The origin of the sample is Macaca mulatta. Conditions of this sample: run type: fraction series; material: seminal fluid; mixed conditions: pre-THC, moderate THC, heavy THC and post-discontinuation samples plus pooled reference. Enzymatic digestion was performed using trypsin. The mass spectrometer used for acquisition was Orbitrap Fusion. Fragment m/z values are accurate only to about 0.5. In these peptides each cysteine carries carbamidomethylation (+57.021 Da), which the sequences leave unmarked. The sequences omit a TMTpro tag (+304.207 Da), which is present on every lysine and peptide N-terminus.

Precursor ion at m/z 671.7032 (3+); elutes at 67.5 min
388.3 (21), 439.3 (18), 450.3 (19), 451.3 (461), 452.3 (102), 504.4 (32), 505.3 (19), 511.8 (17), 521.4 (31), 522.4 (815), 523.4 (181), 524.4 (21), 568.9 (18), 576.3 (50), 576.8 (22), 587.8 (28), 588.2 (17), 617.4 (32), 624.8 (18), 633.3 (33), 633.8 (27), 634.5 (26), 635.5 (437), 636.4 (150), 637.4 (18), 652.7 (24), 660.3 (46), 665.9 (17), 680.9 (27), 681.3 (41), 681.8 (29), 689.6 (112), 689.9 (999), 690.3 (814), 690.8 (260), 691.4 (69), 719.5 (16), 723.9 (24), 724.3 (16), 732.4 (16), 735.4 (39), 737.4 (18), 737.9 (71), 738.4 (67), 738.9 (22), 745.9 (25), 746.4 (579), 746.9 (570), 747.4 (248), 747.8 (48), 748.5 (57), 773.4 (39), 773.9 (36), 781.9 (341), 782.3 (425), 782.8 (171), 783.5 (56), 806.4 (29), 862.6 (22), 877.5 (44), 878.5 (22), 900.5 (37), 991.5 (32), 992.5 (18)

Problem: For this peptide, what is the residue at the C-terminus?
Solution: That is lysine (K).

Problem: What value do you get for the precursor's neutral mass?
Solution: (m/z − 1.00728) × 3 = 2012.088 Da.

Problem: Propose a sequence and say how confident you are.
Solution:
1. EATEAANCNLLAK (near certain, 99%)

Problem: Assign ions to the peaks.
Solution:
451.3 y1
452.3 y1 iso1
504.4 y2-H2O
522.4 y2
523.4 y2 iso1
576.3 b8^2
617.4 y3-H2O
633.3 b9^2
635.5 y3
636.4 y3 iso1
689.9 b10^2
735.4 b4
746.4 b11^2
782.3 b12^2
806.4 b5
862.6 y5
877.5 b6
878.5 b6 iso1
991.5 b7
992.5 b7 iso1